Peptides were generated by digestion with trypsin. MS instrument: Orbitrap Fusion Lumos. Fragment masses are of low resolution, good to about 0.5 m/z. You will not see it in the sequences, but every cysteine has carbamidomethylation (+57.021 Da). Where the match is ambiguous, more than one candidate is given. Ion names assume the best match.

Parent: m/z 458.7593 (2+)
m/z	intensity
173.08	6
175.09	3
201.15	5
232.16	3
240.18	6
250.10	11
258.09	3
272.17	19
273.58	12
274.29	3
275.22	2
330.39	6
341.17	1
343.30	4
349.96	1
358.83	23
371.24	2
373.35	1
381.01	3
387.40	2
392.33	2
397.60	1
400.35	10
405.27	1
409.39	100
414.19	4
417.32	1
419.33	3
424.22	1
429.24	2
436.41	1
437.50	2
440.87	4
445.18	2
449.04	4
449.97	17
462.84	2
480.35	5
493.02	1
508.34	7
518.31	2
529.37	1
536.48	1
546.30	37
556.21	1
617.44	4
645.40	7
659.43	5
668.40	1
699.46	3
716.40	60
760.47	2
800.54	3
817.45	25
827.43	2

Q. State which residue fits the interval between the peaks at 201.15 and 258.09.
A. The gap is 56.94, which matches glycine (G), residue mass 57.02.

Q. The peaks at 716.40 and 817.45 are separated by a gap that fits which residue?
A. Taking the difference yields 101.05, in agreement with threonine (T), residue mass 101.05.

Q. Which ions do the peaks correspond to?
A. 173.08 is a2 | 175.09 is y1 | 201.15 is b2 | 240.18 is b3-H2O | 258.09 is b3 | 272.17 is y2 | 273.58 is y4++ | 330.39 is y5++ | 343.30 is a4 | 358.83 is y6++ | 371.24 is b4 | 400.35 is y7-H2O++ | 409.39 is y3 or y7++ | 449.97 is p-H2O++ | 480.35 is a5 | 508.34 is b5 | 546.30 is y4 | 617.44 is a6 | 645.40 is b6 | 659.43 is y5 | 699.46 is y6-NH3 | 716.40 is y6 | 817.45 is y7

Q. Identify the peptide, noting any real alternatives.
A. VTGLHHPR
Conf.: 0.99

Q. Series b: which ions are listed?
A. b2, b3, b4, b5 and b6.

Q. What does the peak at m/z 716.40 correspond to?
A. m/z 716.40 represents y6, namely the last 6 residues (GLHHPR), charge 1+.